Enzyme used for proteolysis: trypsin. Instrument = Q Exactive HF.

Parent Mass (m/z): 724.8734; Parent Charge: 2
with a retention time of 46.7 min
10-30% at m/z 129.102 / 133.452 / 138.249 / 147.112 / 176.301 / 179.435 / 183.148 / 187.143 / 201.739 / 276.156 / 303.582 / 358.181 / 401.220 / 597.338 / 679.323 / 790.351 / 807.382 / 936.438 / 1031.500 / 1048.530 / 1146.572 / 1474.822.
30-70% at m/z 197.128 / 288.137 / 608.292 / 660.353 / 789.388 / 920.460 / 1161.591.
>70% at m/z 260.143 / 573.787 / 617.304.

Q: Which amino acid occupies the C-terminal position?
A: K = lysine.

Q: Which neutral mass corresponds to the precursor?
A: The m/z less the proton mass (1.00728), all multiplied by 2, is 1447.732 Da.

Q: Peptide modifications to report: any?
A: Yes. On the peptide: propionamide on C1.

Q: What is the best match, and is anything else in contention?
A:
1) C(pam)LLQIQASSGETK	0.99

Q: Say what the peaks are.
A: 129.102 [y1-H2O] | 147.112 [y1] | 260.143 [a2] | 288.137 [b2] | 401.220 [b3] | 608.292 [y6] | 679.323 [y7] | 790.351 [y8-NH3] | 807.382 [y8] | 920.460 [y9] | 1031.500 [y10-NH3] | 1048.530 [y10]

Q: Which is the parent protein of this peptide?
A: Mitochondrial carnitine/acylcarnitine carrier protein (SLC25A20, Q3SZA4), residues 136 to 148.

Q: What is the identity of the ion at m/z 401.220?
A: mz=401.220; ion=b3; description=the first 3 residues (CLL), charge 1+

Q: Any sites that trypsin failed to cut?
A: None.